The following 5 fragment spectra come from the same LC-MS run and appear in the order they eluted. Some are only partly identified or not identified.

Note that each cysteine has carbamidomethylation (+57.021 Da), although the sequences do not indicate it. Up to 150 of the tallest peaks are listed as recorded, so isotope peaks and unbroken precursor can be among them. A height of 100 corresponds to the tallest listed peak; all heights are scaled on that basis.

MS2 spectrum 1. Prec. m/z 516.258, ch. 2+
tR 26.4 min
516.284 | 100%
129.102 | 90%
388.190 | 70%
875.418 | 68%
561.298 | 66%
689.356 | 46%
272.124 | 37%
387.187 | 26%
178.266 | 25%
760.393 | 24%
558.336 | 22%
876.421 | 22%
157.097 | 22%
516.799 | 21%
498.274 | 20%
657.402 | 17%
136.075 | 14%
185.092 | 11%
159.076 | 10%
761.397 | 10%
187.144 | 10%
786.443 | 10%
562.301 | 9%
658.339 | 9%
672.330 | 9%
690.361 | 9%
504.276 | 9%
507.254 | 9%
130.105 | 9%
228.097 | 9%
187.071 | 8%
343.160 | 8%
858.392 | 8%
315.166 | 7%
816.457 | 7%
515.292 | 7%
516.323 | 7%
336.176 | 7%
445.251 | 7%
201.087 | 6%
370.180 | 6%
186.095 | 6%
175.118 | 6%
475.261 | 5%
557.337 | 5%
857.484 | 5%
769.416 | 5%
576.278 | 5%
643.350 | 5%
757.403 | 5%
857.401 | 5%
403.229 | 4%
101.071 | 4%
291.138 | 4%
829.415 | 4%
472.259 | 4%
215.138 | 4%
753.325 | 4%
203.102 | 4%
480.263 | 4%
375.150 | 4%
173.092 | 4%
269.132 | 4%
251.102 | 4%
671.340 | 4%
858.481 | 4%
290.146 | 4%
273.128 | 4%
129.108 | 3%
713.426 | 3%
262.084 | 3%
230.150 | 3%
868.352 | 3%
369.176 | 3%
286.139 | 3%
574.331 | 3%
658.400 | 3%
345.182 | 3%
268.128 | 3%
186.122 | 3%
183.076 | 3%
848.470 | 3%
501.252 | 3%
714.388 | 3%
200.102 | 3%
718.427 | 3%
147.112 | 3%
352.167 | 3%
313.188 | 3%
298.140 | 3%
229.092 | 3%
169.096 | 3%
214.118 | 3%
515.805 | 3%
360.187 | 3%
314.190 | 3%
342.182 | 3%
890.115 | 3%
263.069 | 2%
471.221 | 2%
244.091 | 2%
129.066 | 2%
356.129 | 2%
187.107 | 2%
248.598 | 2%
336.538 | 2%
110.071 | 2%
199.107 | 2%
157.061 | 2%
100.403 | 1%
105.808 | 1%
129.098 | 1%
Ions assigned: 101.071 immonium Q, 129.102 a2, 130.105 a2 isotope, 157.097 b2, 159.076 GT internal, 175.118 y1, 187.071 DA internal, 187.144 TL-28 internal, 200.102 AQ internal, 215.138 TL internal, 272.124 b3, 273.128 b3 isotope, 286.139 VDA internal, 290.146 y2, 315.166 a4, 336.176 y6-18(2+), 343.160 b4, 345.182 y6(2+), 387.187 GTLS(+27.99) internal, 403.229 y3, 471.221 b5, 504.276 y4, 507.254 prec-18(2+), 561.298 y5, 562.301 y5 isotope, 671.340 y6-18, 672.330 y6-17, 689.356 y6, 690.361 y6 isotope, 760.393 y7, 761.397 y7 isotope, 857.401 b9, 858.392 y8-17, 875.418 y8, 876.421 y8 isotope
Peptide: GVDAQGTLS(+27.99)R
Conf.: fairly high
Residues whose order the peaks leave open: G1-V2

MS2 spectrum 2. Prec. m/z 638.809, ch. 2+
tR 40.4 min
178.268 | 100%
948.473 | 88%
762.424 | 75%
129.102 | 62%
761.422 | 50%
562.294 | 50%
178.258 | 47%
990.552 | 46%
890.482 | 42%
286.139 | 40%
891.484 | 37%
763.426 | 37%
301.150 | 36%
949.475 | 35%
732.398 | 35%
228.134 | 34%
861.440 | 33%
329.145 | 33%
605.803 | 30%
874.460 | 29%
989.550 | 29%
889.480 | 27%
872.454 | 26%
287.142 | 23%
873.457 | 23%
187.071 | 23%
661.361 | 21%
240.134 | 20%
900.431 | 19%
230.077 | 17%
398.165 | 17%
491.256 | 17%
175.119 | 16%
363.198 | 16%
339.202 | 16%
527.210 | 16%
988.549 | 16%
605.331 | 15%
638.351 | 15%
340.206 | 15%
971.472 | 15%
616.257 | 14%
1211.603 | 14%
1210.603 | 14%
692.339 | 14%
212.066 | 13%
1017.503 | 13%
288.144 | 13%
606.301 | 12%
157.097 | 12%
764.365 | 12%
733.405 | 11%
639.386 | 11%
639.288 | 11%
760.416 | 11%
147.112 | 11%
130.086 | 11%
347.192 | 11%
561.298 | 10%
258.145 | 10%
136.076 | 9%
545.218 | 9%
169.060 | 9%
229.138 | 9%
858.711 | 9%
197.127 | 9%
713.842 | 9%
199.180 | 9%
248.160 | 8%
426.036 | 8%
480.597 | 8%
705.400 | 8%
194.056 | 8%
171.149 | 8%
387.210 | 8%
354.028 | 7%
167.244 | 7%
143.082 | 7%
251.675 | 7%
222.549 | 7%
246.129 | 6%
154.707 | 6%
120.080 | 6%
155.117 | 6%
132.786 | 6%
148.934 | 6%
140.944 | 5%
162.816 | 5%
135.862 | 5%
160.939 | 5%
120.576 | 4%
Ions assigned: 175.119 y1, 212.066 b2-18, 230.077 b2, 301.150 a3, 329.145 b3, 363.198 y3, 398.165 b4-18, 491.256 y4, 527.210 b5-18, 545.218 b5, 562.294 y5, 616.257 b6, 661.361 y6, 732.398 y7, 733.405 y7 isotope, 861.440 y8, 948.473 y9, 949.475 y9 isotope
Peptide: (+27.99)-SNVSEAVAQSTR
Conf.: fairly high
Residues whose order the peaks leave open: S1-N2, S10-T11

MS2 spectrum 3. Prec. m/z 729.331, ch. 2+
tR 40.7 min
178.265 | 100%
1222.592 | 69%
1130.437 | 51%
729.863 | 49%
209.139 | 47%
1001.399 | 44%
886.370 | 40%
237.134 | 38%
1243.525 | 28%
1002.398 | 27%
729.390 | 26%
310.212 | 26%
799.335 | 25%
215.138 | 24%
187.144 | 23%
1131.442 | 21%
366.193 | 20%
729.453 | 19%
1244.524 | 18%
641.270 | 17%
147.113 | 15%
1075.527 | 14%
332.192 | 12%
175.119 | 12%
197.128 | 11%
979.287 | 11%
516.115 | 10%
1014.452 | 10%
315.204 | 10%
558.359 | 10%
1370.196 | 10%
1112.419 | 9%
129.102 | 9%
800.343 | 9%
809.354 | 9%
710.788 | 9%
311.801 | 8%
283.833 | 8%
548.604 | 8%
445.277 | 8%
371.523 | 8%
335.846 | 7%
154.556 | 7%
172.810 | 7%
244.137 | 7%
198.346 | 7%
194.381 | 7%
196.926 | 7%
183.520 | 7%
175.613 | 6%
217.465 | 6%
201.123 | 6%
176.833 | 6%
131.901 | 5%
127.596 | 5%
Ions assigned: 175.119 y1, 187.144 a2, 197.128 b2-18, 215.138 b2, 310.212 b3-18, 641.270 y4, 799.335 y6, 800.343 y6 isotope, 886.370 y7, 1001.399 y8, 1002.398 y8 isotope, 1112.419 y9-18, 1130.437 y9, 1131.442 y9 isotope, 1243.525 y10, 1244.524 y10 isotope
Peptide: LTLEDSGTYE(+14.02)CR
Conf.: fairly high
Residues whose order the peaks leave open: L1-T2, G7-T8, Y9-C11

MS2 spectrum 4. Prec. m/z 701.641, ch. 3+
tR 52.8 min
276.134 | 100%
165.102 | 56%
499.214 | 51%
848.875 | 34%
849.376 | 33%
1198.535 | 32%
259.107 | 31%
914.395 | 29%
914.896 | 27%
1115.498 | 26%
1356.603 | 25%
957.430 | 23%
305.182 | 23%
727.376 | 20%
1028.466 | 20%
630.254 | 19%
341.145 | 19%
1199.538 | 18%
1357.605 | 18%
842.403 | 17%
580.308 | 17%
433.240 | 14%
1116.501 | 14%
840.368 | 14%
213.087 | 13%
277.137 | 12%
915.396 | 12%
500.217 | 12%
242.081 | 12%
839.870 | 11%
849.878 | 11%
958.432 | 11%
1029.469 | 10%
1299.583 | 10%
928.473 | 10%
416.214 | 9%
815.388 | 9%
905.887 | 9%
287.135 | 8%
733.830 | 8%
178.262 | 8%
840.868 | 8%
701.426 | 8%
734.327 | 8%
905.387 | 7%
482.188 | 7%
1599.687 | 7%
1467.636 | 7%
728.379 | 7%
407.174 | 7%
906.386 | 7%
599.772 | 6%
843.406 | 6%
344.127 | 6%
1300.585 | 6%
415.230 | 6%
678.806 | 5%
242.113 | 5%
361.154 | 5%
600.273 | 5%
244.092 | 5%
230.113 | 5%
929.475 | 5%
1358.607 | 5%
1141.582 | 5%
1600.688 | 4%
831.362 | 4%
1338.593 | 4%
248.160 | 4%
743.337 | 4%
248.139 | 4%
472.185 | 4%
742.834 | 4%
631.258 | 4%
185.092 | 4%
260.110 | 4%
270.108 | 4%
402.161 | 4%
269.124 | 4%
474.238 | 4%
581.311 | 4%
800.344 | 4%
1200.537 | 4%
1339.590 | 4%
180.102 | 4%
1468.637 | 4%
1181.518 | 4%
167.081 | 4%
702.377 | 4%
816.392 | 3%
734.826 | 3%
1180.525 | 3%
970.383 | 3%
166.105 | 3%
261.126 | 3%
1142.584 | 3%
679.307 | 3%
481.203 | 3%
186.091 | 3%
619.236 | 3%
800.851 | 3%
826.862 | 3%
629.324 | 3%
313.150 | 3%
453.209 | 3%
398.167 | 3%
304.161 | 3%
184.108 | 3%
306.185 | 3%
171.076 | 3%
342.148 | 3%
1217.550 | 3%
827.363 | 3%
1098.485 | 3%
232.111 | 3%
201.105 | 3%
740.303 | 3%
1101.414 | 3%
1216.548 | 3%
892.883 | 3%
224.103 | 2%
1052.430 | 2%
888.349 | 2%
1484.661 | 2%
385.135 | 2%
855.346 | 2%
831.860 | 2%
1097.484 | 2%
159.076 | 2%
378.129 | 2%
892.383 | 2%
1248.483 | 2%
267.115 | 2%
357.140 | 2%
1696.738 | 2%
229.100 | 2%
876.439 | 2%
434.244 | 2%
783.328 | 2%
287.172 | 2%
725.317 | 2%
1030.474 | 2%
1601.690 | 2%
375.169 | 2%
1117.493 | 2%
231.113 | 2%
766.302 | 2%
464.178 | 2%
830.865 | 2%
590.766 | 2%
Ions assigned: none made
Peptide: no reliable match

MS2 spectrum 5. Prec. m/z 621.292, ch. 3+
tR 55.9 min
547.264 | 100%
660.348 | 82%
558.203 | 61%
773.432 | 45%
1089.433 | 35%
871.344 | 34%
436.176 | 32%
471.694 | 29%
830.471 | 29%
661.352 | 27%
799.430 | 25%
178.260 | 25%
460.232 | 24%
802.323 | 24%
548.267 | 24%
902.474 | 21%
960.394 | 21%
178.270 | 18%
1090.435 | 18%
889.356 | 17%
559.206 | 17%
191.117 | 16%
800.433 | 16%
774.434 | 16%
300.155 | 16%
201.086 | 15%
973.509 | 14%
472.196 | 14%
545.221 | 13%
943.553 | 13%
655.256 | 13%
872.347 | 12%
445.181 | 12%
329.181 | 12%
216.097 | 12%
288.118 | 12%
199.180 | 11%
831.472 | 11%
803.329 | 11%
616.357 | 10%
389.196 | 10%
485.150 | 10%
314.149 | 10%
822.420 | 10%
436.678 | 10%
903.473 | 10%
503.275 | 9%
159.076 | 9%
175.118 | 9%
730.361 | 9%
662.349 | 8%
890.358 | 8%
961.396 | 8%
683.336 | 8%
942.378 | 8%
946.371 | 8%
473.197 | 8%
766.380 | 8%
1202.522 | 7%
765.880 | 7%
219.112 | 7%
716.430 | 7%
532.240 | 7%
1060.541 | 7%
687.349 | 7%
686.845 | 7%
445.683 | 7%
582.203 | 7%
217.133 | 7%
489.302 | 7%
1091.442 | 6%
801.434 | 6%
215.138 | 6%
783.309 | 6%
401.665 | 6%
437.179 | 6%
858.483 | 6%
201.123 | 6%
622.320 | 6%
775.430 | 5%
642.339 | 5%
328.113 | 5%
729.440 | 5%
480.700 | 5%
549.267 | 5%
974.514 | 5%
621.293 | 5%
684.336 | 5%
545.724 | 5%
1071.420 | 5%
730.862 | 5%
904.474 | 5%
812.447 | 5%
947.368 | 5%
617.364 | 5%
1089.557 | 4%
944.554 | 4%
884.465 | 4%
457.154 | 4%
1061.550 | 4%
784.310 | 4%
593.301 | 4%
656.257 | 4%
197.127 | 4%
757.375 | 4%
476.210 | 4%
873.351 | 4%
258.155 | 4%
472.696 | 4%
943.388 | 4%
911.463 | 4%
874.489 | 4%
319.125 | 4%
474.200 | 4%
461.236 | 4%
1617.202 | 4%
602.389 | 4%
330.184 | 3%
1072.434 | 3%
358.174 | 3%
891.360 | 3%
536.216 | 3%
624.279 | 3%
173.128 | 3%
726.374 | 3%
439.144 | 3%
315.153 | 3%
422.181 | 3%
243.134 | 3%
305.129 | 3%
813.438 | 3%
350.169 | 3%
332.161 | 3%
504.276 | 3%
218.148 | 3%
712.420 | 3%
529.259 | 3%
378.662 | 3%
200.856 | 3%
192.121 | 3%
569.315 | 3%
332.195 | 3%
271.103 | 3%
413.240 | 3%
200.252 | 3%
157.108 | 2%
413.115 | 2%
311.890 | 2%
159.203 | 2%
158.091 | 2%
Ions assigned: none made
Peptide: no confident match

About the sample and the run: Baboons were injected in the striatum with small or large alpha-synuclein proteopathic seeds purified from Parkinson's disease brains to study prion-like spreading in primates. Proteomics of the putamen (local) and entorhinal cortex (distant) was performed to assess temporal and spatial responses to seed injection. Sample details: organism: Papio (baboon). Protein cleavage by trypsin. Fragmentation by HCD; spectra measured on Orbitrap Fusion Lumos.